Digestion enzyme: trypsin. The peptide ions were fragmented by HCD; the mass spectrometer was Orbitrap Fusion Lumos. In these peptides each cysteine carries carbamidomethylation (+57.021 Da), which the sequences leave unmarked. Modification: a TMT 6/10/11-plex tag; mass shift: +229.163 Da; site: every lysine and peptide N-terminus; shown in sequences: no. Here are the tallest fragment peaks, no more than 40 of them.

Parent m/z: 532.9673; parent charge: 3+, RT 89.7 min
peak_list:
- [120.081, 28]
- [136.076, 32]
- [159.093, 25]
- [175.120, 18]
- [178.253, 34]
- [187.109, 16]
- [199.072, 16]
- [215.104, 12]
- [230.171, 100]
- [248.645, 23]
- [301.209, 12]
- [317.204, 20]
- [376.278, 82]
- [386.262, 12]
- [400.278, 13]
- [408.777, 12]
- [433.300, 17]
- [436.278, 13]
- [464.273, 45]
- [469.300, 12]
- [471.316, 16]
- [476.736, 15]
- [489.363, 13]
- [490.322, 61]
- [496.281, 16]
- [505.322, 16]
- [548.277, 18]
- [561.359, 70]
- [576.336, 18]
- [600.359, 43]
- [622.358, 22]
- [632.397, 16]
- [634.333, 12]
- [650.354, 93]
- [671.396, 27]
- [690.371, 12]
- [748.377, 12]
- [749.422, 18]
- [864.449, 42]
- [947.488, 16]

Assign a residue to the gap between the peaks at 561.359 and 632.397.
The residue matching the gap of 71.038 is alanine (A), residue mass 71.037.

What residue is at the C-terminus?
Lysine, symbol K.

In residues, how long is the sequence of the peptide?
Length: 10 residues.

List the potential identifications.
1. SFWVDTAANK (99%)

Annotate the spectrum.
tag ion 230.171; b3 650.354; y1 376.278; y3 561.359; y2 490.322; b2 464.273; b5 864.449; imm(F) 120.081; imm(W) 159.093; a3 622.358; b1 317.204; b4 749.422; y4 632.397; int VD-CO 187.109; b6-H2O 947.488; a2 436.278; int VD 215.104